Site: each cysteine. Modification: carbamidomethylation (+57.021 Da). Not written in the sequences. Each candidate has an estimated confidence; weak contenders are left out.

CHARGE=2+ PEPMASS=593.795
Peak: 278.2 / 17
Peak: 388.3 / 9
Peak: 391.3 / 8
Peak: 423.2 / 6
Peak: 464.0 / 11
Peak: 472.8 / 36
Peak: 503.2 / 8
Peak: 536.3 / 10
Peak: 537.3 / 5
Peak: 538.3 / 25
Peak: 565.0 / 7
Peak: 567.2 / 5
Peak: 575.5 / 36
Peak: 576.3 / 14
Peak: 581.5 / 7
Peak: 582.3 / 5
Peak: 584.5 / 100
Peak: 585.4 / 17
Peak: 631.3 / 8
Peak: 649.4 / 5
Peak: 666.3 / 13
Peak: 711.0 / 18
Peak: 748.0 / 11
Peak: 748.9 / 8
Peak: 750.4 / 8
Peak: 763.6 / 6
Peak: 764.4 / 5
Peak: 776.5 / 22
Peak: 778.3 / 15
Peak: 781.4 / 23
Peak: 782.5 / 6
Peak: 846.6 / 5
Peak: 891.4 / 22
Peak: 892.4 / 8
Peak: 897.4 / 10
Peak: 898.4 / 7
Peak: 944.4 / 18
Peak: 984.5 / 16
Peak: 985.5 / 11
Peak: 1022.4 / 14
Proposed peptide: EIYDQFIMK
ID confidence: 0.99
Modifications: none
Formula: C55H83N11O16S
Explained intensity: 54%
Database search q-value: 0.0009
Fragment matches:
| m/z | ion |
|---|---|
| 278.2 | y(2)+ |
| 538.3 | y(4)+ |
| 666.3 | y(5)+ |
| 781.4 | y(6)+ |
| 944.4 | y(7)+ |
| 472.8 | y(7)++ |
| 388.3 | b(3)-H2O+ |
| 503.2 | b(4)-H2O+ |
| 631.3 | b(5)-H2O+ |
| 778.3 | b(6)-H2O+ |
| 891.4 | b(7)-H2O+ |
| 1022.4 | b(8)-H2O+ |
| 584.5 | precursor-H2O++ |
| 782.5 | y(6)+ 13C |

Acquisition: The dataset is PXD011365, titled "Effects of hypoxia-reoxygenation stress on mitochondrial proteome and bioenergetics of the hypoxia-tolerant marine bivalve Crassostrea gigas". Sample from Magallana gigas. Conditions of this sample: material: gill mitochondria; extract: phosphoprotein-enriched mitochondrial proteins. Protein digestion was performed with trypsin. Fragment m/z values are accurate only to about 0.5.